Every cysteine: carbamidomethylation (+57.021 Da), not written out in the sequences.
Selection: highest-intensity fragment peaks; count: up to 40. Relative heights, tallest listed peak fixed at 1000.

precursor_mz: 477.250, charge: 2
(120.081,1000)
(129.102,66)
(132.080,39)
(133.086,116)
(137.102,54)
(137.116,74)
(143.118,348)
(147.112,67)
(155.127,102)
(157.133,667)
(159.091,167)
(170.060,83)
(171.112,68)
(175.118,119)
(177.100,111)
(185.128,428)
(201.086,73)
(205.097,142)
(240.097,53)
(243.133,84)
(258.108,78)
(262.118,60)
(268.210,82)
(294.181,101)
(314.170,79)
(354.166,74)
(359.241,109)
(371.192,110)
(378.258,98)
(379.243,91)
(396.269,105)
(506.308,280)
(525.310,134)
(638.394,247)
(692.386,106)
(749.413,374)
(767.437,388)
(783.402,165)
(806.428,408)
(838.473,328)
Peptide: FGGWFAIR [0.90]
Formula: C48H64N12O9 | Theoretical neutral mass: 952.4919 Da | Explained intensity: 40% | Bond coverage: 6 of 7 | Protein match: Cyanocobalamin reductase / alkylcobalamin dealkylase (MMACHC, Q9Y4U1) | Residues: 154-161 | Taxon: Homo sapiens | Observed mass: 952.485 Da | Order not shown by the fragments: A6-I7
Annotation: 120.081 is imm F, 159.091 is imm W, 175.118 is y1, 177.100 is a2, 205.097 is b2, 262.118 is b3, 359.241 is y3, 506.308 is y4, 692.386 is y5, 749.413 is y6, 806.428 is y7

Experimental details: Species of origin: Homo sapiens. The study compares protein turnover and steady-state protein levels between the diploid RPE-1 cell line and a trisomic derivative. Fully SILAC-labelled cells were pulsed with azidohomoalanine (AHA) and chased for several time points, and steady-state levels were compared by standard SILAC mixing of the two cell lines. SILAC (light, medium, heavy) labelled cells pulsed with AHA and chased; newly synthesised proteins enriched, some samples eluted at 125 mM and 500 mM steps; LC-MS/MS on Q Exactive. Experimental condition: material: cells. Digestion protease: trypsin. Note that fragmentation was by HCD.